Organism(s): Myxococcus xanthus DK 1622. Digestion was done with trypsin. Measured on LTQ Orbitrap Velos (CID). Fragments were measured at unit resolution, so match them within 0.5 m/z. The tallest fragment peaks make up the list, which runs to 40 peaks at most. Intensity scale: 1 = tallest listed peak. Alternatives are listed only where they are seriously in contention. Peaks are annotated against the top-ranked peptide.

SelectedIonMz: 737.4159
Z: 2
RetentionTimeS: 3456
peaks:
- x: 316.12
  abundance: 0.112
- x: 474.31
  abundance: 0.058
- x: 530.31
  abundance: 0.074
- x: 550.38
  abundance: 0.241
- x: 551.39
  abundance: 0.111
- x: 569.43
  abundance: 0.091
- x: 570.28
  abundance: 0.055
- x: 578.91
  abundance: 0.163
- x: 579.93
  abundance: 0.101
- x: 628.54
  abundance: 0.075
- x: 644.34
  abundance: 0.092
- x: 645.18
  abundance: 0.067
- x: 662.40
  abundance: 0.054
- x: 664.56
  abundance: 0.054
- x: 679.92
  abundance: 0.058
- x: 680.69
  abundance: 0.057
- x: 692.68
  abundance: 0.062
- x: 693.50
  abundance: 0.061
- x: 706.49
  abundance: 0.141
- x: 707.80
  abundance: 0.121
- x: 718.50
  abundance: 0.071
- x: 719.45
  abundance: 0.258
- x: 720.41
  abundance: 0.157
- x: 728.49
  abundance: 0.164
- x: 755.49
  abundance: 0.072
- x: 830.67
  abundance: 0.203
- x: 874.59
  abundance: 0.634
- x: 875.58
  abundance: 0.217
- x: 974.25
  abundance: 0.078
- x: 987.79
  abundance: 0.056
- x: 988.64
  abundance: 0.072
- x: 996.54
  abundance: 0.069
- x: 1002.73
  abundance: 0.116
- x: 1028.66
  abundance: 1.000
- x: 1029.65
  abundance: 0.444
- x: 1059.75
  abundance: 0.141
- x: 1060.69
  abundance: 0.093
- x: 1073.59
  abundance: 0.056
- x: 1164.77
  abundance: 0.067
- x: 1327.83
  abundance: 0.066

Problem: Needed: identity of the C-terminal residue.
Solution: That is lysine (K).

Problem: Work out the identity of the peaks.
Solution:
| m/z | ion |
|---|---|
| 474.31 | y4 |
| 874.59 | y8 |
| 1028.66 | y10 +PG |
| 578.91 | y11++ +K |
| 628.54 | y12++ +V |
| 550.38 | b11++ |
| 1327.83 | b13 +VE |
| 728.49 | parent-H2O++ |
| 875.58 | y8 iso1 |
| 1029.65 | y10 iso1 |

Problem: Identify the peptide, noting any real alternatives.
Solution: FAVKPGTAVEVVEK - secure

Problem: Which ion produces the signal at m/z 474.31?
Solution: m/z: 474.31 | Ion: y4 | Description: the last 4 residues (VVEK), charge 1+

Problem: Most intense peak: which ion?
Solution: m/z 1028.66 is labelled y10, which refers to the last 10 residues (PGTAVEVVEK), charge 1+.

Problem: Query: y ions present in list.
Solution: y4, y8, y10, y11 and y12.